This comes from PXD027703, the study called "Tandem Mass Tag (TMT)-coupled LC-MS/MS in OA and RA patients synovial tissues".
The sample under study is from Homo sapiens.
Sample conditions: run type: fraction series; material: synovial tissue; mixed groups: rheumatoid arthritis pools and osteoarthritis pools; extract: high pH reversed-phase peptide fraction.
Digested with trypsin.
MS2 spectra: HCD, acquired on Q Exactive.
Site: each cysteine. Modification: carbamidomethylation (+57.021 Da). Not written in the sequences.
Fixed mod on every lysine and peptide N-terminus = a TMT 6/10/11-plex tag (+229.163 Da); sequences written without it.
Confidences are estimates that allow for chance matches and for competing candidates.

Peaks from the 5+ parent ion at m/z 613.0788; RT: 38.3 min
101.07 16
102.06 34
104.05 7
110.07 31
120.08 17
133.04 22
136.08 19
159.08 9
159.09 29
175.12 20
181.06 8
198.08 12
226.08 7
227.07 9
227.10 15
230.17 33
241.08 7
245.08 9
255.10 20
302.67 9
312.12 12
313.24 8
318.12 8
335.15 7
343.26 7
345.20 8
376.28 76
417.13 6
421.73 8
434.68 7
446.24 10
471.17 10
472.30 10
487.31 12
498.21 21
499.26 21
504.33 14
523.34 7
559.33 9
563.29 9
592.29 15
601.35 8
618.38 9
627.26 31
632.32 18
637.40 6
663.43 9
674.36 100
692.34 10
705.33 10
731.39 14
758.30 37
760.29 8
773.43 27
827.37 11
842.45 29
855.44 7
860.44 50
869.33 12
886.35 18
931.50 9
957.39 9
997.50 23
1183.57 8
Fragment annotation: 101.07 imm Q, 102.06 imm E, 110.07 imm H, 133.04 imm C(cam), 159.09 imm W, 230.17 intact tag, 345.20 b(1), 376.28 y(1), 446.24 b(2), 471.17 internal PEED, 487.31 y(2)-NH3, 504.33 y(2), 592.29 b(7)^2+, 601.35 y(3)-NH3, 618.38 y(3), 632.32 b(3), 705.33 b(9)^2+, 731.39 b(4), 827.37 b(11)^2+, 997.50 b(6), 1183.57 b(7)
Putative peptide: DTWVEHWPEEDECQDEENQK, probability 0.99
Modified residues: only the fixed ones
Precursor mass error: +4.1 ppm
Protein's organism: Homo sapiens
Stretches of unproven order: E5-H6, P8-E9, E10-D11, E12-E17